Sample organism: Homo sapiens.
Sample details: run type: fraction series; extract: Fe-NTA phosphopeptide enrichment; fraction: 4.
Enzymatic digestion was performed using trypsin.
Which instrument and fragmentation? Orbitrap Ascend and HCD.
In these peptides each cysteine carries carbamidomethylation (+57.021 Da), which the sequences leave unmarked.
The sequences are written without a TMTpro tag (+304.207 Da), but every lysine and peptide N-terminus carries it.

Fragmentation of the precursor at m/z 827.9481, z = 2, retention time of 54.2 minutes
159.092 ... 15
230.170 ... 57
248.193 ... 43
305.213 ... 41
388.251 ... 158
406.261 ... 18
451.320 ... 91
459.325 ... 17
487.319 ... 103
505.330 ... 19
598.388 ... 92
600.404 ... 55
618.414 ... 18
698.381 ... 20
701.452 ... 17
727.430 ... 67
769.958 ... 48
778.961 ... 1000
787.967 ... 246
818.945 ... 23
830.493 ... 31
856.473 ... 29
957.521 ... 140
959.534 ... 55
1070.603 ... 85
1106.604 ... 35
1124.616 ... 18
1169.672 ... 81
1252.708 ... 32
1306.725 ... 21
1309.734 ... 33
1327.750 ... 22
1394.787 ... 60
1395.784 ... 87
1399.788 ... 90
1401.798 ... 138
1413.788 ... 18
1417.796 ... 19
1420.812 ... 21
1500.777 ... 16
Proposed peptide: T(ph)VITEEFK (high)
Mods: phosphorylation on T1; Share of listed intensity explained: 62%; Protein: Far upstream element-binding protein 3 (FUBP3, Q96I24); Protein positions: 76-83; Organism: Homo sapiens; Precursor neutral mass: 1653.882 Da; Stretches of unproven order: none
Peak annotations: y1 (451.320) | y2 (598.388) | y3 (727.430) | y4 (856.473) | y5 (957.521) | y6 (1070.603) | y7 (1169.672) | b3 (698.381) | b2-H3PO4 (487.319) | b3-H3PO4 (600.404) | b4-H3PO4 (701.452) | b5-H3PO4 (830.493) | b6-H3PO4 (959.534) | b7-H3PO4 (1106.604) | parent-H3PO4^2+ (778.961) | parent-H2O^2+ (818.945) | whole tag (305.213)